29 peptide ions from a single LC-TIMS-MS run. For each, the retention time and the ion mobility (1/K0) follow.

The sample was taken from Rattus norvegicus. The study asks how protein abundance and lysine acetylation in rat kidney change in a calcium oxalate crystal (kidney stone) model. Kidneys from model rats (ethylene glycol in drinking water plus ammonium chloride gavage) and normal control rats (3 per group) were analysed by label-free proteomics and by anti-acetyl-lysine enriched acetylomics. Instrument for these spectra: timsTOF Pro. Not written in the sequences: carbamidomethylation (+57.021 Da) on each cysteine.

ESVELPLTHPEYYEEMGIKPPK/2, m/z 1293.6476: 64.3 min, 1/K0 1.344
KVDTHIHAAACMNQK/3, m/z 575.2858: 8.9 min, 1/K0 0.850
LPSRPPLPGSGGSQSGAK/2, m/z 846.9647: 23.5 min, 1/K0 1.086
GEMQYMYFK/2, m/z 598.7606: 47.5 min, 1/K0 0.927
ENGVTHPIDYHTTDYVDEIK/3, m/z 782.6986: 44.5 min, 1/K0 0.957
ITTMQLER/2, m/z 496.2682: 25.3 min, 1/K0 0.857
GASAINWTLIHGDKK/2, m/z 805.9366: 37.2 min, 1/K0 1.121
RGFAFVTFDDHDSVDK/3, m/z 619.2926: 49.2 min, 1/K0 0.922
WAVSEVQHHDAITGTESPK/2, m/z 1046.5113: 28.2 min, 1/K0 1.228
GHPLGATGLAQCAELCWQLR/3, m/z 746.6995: 63.8 min, 1/K0 0.915
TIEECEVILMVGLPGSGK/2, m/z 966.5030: 79.1 min, 1/K0 1.280
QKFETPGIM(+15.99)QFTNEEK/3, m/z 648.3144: 41.0 min, 1/K0 0.847
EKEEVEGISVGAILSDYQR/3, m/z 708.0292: 66.3 min, 1/K0 0.910
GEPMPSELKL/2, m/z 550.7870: 51.2 min, 1/K0 0.867
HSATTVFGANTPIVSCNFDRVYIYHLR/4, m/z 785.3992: 67.0 min, 1/K0 1.063
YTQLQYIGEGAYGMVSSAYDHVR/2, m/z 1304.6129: 76.8 min, 1/K0 1.349
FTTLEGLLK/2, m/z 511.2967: 64.7 min, 1/K0 0.857
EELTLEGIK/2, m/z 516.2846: 43.5 min, 1/K0 0.864
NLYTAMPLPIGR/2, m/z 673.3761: 70.2 min, 1/K0 0.971
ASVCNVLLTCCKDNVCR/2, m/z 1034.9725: 38.2 min, 1/K0 1.231
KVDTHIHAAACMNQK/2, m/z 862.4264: 8.9 min, 1/K0 1.101
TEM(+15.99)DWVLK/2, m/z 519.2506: 37.7 min, 1/K0 0.864
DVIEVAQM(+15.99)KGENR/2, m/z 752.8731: 27.5 min, 1/K0 1.061
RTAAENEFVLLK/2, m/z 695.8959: 43.1 min, 1/K0 1.046
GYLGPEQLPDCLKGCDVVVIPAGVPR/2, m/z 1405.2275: 76.6 min, 1/K0 1.359
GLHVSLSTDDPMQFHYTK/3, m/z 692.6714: 50.4 min, 1/K0 0.949
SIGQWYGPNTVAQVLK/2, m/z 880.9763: 73.0 min, 1/K0 1.126
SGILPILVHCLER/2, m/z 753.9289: 75.6 min, 1/K0 1.104
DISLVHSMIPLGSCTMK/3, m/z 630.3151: 71.7 min, 1/K0 0.858